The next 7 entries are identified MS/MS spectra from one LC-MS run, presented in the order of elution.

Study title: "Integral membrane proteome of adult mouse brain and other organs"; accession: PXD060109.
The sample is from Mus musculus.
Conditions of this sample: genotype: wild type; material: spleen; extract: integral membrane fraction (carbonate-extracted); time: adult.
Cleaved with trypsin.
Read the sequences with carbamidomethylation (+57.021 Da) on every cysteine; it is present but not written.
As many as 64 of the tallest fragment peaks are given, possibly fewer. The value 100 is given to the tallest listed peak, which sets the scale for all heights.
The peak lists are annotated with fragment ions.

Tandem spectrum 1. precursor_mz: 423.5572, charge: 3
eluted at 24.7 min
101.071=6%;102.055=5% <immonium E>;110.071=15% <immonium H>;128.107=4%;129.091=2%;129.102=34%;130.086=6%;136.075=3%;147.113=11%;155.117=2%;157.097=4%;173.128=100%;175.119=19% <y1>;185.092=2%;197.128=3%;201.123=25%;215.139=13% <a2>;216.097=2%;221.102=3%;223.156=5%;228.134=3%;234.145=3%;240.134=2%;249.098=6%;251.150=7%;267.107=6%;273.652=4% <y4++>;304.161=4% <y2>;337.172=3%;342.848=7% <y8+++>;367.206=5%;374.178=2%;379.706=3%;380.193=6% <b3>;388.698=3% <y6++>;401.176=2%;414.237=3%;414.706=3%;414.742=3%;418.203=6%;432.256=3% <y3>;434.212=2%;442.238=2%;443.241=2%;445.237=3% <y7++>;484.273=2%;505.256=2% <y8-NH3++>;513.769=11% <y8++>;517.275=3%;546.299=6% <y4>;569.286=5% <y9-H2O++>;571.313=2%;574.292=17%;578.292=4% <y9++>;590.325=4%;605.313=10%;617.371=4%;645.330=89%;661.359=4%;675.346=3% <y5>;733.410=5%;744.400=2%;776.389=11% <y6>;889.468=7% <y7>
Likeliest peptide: LEHLTENKER
Confidence: 99%
Competing matches: none
Modifications: none

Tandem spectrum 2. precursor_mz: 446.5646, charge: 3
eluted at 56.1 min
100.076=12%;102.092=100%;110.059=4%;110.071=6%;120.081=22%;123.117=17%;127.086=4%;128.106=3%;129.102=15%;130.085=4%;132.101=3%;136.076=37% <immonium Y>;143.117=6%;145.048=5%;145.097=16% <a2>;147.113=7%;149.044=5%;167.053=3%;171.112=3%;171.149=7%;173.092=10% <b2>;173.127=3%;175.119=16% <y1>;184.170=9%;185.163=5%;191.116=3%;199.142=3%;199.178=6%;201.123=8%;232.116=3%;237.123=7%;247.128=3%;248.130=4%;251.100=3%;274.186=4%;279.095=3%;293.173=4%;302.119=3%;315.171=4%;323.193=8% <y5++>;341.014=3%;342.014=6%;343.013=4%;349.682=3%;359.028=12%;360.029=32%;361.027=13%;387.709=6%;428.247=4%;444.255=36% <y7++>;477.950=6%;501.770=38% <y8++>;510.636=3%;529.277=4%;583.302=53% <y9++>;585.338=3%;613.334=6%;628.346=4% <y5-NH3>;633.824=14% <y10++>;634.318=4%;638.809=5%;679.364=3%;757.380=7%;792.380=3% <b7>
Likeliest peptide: ATYDIEVNTRR
Confidence: 99%
Competing matches: none
Modifications: none

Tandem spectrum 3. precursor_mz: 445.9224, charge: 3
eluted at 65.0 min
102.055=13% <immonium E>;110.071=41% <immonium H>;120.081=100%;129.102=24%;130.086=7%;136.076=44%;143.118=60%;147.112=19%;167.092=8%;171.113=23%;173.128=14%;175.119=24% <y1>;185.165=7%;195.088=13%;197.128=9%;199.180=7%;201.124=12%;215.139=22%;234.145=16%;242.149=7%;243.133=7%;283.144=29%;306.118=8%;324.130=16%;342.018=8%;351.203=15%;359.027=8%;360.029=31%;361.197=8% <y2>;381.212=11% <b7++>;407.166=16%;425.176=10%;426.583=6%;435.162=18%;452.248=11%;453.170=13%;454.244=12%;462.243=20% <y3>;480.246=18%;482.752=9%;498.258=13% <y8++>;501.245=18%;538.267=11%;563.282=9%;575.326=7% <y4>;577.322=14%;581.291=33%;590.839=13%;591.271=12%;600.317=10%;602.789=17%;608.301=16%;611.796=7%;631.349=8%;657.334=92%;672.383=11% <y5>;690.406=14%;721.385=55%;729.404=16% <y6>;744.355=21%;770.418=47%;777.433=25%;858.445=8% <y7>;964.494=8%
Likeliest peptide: KLVHEGPLTWR
Confidence: 90%
Competing matches: none
Modifications: none
Probable co-eluting peptide: IEEGHIGVYYR [z=3] - b2 243.133; y3 501.245; y4 600.317; y5 657.334; y6 770.418; y8 964.494

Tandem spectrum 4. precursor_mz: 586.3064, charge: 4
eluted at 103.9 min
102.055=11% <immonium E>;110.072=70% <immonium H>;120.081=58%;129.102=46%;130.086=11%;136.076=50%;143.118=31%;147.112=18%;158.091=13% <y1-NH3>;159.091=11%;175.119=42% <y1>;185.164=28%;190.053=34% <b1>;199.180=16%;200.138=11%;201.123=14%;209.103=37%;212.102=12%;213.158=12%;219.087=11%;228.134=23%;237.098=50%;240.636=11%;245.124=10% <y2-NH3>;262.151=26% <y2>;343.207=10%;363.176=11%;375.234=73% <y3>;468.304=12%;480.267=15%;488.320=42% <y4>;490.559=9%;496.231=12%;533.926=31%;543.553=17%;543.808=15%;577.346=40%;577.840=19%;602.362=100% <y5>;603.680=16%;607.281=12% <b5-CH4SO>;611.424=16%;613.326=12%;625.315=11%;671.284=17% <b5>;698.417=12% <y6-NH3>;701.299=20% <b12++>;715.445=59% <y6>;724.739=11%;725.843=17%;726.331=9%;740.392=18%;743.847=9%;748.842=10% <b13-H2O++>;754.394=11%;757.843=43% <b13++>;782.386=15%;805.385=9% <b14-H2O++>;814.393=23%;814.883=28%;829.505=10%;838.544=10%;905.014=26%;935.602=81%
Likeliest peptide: (ac)-M(ox)ESHKPSTSKDDLILNIISR
Confidence: 99%
Competing matches: none
Modifications: acetylation on the N-terminus and oxidation on M1

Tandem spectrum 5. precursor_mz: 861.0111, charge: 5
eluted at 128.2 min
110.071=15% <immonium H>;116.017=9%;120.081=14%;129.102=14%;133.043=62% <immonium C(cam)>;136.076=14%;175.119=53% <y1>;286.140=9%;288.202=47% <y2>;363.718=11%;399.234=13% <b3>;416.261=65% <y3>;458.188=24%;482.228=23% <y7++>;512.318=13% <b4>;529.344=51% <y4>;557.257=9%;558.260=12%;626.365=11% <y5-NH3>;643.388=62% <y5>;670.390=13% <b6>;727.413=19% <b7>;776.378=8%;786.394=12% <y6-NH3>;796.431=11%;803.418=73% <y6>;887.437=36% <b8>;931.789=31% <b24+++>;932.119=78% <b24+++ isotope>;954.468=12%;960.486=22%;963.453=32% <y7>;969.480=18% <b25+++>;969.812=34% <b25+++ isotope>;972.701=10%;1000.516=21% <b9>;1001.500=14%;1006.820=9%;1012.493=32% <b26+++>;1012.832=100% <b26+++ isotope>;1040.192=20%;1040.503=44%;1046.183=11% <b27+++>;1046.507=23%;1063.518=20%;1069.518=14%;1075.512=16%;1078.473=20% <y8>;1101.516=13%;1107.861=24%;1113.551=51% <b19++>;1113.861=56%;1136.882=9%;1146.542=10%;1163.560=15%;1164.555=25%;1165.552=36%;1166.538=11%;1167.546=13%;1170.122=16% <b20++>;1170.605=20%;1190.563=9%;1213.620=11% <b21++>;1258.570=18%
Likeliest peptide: RLELGTGCLENLENLRELDLSHDDIETSDCCNLQLR
Confidence: 99%
Competing matches: none
Modifications: only the fixed ones

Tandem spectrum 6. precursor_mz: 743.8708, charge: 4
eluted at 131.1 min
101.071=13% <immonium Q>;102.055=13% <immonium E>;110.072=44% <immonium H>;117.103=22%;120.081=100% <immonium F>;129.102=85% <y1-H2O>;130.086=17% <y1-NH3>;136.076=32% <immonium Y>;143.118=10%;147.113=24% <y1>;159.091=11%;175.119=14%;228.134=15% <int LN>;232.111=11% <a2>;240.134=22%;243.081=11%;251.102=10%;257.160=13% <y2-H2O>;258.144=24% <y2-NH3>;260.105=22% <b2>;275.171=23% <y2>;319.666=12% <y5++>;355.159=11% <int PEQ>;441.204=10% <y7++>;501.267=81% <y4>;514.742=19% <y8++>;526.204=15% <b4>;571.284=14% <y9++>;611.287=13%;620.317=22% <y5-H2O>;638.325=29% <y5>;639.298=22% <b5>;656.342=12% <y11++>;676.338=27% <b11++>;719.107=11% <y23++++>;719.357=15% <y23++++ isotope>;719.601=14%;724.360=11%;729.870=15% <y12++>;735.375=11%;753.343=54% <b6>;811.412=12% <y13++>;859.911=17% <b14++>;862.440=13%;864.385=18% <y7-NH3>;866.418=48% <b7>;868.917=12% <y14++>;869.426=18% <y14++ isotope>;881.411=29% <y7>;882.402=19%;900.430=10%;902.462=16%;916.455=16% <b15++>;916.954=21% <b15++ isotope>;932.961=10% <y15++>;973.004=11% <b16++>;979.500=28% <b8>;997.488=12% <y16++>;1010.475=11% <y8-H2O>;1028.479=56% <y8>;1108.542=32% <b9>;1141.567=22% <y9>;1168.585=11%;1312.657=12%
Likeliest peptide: VCEHLNLLEKDYFGLLFQDHPEQK
Confidence: 99%
Competing matches: none
Modifications: only the fixed ones

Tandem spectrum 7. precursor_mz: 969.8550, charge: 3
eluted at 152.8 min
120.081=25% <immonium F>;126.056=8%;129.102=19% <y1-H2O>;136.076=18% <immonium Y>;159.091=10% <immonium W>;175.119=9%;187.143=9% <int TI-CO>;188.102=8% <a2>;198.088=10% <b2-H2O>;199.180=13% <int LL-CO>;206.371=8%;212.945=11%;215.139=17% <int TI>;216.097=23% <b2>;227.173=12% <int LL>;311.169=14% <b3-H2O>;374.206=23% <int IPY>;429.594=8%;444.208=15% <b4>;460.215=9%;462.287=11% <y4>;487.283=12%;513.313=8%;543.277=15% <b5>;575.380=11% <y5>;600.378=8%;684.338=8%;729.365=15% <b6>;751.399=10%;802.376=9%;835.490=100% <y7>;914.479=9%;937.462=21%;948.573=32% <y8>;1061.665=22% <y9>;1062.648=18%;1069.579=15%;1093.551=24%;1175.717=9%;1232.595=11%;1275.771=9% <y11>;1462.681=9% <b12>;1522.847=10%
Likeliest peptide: NTIDVWWLFDDGGLTLLIPYLLTTK
Confidence: 90%
Competing matches: none
Modifications: none